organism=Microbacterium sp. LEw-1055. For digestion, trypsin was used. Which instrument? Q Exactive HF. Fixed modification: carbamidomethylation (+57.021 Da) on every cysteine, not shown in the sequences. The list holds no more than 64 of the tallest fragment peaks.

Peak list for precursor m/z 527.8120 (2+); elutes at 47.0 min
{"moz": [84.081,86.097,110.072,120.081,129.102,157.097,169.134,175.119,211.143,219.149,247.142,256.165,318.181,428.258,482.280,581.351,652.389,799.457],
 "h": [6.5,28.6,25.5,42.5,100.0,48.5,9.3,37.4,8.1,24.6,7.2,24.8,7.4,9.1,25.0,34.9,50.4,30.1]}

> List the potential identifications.
GVVFAVAHVR
Confidence: 99%

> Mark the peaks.
110.072  imm H
120.081  imm F
129.102  a2
157.097  b2
175.119  y1
219.149  internal-VF-CO
247.142  internal-VF
256.165  b3
318.181  y6-NH3 2+
482.280  y4
581.351  y5
652.389  y6
799.457  y7

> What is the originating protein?
Oligopeptidase B (DC432_02015, A0A2T7WWQ9, Microbacterium testaceum), residues 499 to 508 (not unique: other genes encoding it, 1).

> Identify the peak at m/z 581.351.
m/z 581.351 is due to y5, that is, the last 5 residues (VAHVR), charge 1+.

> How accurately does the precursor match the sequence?
The calculated m/z is 527.8115, so the error is +1.0 ppm.